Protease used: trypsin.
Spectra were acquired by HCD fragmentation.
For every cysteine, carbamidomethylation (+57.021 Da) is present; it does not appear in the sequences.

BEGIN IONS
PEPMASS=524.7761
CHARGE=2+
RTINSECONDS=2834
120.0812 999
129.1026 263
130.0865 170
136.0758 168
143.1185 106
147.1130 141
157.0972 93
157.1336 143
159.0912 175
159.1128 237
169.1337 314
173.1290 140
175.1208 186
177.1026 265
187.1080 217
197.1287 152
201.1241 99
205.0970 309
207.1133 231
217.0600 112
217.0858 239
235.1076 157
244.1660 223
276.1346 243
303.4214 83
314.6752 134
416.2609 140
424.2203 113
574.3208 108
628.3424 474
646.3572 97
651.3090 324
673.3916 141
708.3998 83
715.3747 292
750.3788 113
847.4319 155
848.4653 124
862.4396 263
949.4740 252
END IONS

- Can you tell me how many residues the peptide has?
  It contains 9 residues.

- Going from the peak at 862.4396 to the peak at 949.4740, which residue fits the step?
  Peak-to-peak difference 87.0344; matches serine (S), residue mass 87.0320.

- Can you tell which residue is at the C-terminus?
  Arginine, i.e. R.

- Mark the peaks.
  * 175.1208 = y1
* 416.2609 = y3
* 628.3424 = y5
* 314.6752 = y5²⁺
* 715.3747 = y6
* 862.4396 = y7
* 949.4740 = y8
* 187.1080 = b2
* 159.1128 = a2
* 120.0812 = imm(F)

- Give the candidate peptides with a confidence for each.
  VSFSPDQIR (confidence 99%)